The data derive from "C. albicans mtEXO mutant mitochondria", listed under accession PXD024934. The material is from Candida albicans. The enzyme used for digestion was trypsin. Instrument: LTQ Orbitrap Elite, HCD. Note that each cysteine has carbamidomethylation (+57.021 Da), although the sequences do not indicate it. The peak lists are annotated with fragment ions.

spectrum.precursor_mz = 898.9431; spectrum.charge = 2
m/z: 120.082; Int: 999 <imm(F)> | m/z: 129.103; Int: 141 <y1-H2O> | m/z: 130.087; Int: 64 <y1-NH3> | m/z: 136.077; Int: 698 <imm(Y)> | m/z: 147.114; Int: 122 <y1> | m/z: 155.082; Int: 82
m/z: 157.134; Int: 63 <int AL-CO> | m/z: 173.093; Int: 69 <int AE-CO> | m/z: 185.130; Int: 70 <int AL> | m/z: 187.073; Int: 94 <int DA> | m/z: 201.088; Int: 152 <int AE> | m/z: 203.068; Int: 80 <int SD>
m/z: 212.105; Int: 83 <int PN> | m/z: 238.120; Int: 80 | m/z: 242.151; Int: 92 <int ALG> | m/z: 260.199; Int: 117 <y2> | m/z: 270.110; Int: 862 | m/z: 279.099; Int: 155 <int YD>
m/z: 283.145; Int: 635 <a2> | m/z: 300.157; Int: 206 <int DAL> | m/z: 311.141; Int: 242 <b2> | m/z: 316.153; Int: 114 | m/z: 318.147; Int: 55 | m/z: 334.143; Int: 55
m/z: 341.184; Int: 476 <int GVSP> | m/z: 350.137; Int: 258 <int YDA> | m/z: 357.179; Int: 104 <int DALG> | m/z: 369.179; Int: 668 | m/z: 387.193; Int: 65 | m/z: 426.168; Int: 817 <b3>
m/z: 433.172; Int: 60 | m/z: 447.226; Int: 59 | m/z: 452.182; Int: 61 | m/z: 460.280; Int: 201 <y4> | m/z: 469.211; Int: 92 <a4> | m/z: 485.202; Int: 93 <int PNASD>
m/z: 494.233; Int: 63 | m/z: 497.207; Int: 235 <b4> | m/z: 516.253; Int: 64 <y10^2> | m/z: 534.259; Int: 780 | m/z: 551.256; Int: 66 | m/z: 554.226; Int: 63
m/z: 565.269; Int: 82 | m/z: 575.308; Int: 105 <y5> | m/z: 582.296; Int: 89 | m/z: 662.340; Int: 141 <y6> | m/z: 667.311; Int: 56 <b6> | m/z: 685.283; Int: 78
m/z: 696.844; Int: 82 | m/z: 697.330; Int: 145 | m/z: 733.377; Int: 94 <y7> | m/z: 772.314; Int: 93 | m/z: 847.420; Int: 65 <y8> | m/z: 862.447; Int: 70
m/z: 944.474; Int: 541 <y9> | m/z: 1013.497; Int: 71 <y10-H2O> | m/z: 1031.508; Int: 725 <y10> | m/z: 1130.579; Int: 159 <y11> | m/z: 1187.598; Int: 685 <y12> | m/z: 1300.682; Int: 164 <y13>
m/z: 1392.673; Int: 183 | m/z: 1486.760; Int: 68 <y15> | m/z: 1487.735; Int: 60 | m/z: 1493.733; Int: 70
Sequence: FYDALGVSPNASDAELK
Est. probability: 99%
Alternatives: none in contention
Elemental formula: C80H121N19O28; Intensity explained: 69%